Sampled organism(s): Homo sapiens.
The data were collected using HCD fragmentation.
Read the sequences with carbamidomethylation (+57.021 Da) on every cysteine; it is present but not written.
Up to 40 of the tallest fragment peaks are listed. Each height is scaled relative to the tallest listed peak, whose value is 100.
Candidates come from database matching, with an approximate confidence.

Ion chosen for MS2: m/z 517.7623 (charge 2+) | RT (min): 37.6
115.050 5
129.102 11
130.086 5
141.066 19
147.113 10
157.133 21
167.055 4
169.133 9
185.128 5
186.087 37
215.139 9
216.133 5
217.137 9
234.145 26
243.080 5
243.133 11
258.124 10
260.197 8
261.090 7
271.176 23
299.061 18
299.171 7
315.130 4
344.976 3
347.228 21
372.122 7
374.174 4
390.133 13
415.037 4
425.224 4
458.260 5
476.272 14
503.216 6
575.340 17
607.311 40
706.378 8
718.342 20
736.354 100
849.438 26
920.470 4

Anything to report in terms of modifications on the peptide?
Negative.

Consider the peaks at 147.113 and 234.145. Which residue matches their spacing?
Peak-to-peak difference 87.032; matches serine (S), residue mass 87.032.

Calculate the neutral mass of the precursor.
It is 1033.510 Da, since (m/z − 1.00728) × 2 gives that value.

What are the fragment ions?
y1+ (147.113), y2+ (234.145), y3+ (347.228), y4+ (476.272), y5+ (607.311), y6+ (736.354), y7+ (849.438), y7++ (425.224), y8+ (920.470), b2+ (115.050), b3+ (186.087), b4+ (299.171), y1-H2O+ (129.102), y1-NH3+ (130.086), y2-H2O+ (216.133), y4-H2O+ (458.260), y6-H2O+ (718.342), a4+ (271.176), AI-CO internal (157.133), AI internal (185.128), IE-CO internal (215.139), EM-H2O internal (243.080), IE internal (243.133), EM internal (261.090), EME-H2O internal (372.122), IEM internal (374.174), EME internal (390.133), IEME internal (503.216)

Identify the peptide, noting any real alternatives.
GGAIEMELSK (very high, 99%)

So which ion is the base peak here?
At m/z 736.354 the ion is y6+, which denotes the last 6 residues (EMELSK), charge 1+.